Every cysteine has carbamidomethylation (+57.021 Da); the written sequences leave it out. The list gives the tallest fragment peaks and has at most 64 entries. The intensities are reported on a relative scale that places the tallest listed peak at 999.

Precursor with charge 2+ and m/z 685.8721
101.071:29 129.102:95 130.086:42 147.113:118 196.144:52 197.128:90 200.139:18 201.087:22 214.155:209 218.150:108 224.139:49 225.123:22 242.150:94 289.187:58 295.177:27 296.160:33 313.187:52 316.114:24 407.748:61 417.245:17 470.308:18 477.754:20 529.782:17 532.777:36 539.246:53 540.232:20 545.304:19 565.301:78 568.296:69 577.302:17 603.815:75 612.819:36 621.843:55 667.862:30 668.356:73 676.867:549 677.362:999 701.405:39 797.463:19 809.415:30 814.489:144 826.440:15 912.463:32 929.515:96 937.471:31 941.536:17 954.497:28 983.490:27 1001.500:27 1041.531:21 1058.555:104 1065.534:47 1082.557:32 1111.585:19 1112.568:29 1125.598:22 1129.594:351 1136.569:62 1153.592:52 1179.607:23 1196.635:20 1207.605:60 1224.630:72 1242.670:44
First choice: QLAEDLRQQAAK
How sure: very high, 99%
Close rivals: -
Modifications: none
Formula: C57H99N19O20
Monoisotopic mass: 1369.7314 Da
Share of listed intensity explained: 92%
Cleavages seen: 11 of 11
From protein: Large ribosomal subunit protein bL9 (rplI, A0A2D3LKJ2)
Location: 46-57
Stretches of unproven order: none
Fragment ions:
147.113,y1
218.150,y2
289.187,y3
417.245,y4
545.304,y5
701.405,y6
814.489,y7
407.748,y7²⁺
929.515,y8
1058.555,y9
529.782,y9²⁺
1129.594,y10
565.301,y10²⁺
1242.670,y11
621.843,y11²⁺
242.150,b2
313.187,b3
826.440,b7
954.497,b8
477.754,b8²⁺
1082.557,b9
1153.592,b10
577.302,b10²⁺
1224.630,b11
612.819,b11²⁺
129.102,y1-H2O
130.086,y1-NH3
200.139,y2-H2O
797.463,y7-NH3
1041.531,y9-NH3
1111.585,y10-H2O
1112.568,y10-NH3
224.139,b2-H2O
225.123,b2-NH3
295.177,b3-H2O
296.160,b3-NH3
539.246,b5-H2O
540.232,b5-NH3
809.415,b7-NH3
937.471,b8-NH3
1065.534,b9-NH3
532.777,b9-H2O²⁺
1136.569,b10-NH3
568.296,b10-H2O²⁺
1207.605,b11-NH3
603.815,b11-H2O²⁺
101.071,a1
214.155,a2
1125.598,a10
1196.635,a11
676.867,precursor-H2O²⁺
677.362,precursor-NH3²⁺
201.087,AE internal
316.114,AED internal

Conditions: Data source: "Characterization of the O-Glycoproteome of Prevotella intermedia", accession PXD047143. In terms of species, the sample is from Prevotella intermedia ATCC 25611 = DSM 20706. Sample details: strain: ATCC 25611. Proteins were subjected to digestion with trypsin. The instrument used was Orbitrap Fusion Lumos.